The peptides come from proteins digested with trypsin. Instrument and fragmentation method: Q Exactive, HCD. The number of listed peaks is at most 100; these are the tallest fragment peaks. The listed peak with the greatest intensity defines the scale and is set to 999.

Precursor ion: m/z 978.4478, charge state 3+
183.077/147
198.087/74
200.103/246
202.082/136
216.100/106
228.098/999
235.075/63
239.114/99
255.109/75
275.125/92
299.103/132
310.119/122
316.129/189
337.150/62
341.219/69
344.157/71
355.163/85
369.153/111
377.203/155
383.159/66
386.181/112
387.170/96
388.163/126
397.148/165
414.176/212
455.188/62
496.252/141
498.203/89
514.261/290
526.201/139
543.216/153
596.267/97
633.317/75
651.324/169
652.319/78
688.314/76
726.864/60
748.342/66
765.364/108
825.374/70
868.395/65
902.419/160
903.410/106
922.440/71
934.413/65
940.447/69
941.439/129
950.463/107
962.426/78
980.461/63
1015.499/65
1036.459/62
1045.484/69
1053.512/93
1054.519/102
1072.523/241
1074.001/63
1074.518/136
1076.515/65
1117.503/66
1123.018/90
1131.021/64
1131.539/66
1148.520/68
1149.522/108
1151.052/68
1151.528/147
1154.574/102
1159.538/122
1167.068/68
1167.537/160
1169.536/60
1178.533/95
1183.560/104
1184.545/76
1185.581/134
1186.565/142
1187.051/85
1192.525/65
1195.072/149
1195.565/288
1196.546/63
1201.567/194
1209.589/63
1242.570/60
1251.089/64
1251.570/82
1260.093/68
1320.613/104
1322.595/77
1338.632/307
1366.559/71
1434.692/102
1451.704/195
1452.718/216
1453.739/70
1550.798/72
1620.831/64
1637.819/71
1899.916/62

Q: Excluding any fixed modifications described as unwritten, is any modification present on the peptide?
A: Modifications to report: none.

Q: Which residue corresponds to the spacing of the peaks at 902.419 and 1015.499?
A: A gap of 113.080 fits leucine or isoleucine (L/I), residue mass 113.084.

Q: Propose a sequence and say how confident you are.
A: ETWQQGNTFTCSVLHEGLHNHHTEK - almost certain, 98%

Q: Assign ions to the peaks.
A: y11+ 1338.632; y4+ 514.261; y21++ isotope 1195.565; y9+ 1072.523; y12+ isotope 1452.718; y12+ 1451.704; y10+ 1201.567; y5+ 651.324; y7+ 902.419; y3+ 377.203; y21++ 1195.072; y21-NH3++ 1186.565; y4-H2O+ 496.252; y6+ 765.364; y10-H2O+ 1183.560; y11-H2O+ 1320.613; y9-H2O+ 1054.519; y12-NH3+ 1434.692; y10-NH3+ 1184.545; y5-H2O+ 633.317; y13+ 1550.798; b12-NH3+ 1366.559; y14+ 1637.819; y18++ 1045.484; y6-NH3+ 748.342; y8+ 1015.499; y20++ 1131.021

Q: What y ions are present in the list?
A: y3, y4, y5, y6, y7, y8, y9, y10, y11, y12, y13, y14, y18, y20 and y21.